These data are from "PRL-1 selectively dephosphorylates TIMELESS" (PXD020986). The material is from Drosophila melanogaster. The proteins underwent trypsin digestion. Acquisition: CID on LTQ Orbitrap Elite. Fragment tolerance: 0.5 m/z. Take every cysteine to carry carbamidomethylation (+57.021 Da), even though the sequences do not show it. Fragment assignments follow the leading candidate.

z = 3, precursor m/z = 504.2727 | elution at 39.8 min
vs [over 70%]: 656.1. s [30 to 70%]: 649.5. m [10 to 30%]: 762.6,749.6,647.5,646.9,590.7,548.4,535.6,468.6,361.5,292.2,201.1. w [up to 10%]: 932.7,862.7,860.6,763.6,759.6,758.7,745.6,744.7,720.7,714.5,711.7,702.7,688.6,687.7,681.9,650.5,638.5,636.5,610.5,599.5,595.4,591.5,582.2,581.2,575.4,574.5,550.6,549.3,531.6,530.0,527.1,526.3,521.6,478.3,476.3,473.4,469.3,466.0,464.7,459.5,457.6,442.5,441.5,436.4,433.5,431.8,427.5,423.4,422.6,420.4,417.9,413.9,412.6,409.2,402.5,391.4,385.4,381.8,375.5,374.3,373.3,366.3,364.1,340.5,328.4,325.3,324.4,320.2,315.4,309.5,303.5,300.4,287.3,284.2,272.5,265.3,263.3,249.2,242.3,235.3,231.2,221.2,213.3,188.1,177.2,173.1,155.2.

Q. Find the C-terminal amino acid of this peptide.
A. K, lysine.

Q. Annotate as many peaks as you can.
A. {"420.4": "y3", "548.4": "y4", "649.5": "y5", "762.6": "y6", "535.6": "y9 2+", "656.1": "y11 2+", "201.1": "b2", "749.6": "b7", "431.8": "b8 2+", "590.7": "y10-H2O 2+", "646.9": "y11-H2O 2+", "711.7": "y12-H2O 2+", "473.4": "b9-H2O 2+", "549.3": "y4 M+1", "650.5": "y5 M+1", "763.6": "y6 M+1"}

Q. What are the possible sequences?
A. AELQHGILTQCIK (prob. 0.99)

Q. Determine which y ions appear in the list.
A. y3, y4, y5, y6, y9 and y11.

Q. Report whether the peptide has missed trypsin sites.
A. Count: 0.